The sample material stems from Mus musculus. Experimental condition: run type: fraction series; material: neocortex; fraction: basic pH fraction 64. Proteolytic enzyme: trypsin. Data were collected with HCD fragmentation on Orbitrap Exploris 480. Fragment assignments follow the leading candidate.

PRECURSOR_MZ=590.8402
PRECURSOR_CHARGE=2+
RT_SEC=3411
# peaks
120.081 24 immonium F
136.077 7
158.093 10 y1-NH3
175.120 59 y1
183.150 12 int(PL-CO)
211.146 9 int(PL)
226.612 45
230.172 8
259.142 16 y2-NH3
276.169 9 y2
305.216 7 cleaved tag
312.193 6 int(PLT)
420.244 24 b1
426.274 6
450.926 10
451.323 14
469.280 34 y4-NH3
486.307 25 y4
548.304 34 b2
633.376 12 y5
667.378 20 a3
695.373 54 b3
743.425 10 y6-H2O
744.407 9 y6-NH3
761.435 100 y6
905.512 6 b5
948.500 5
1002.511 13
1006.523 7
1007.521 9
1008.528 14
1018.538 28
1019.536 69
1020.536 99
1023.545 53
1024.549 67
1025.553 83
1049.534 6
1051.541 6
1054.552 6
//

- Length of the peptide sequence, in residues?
  Residue count: 7.

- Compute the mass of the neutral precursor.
  Neutral mass: 1179.666 Da; formula: (m/z − 1.00728) × 2.

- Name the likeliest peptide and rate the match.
  (tmtpro)-DQFPLTR (prob. 0.99)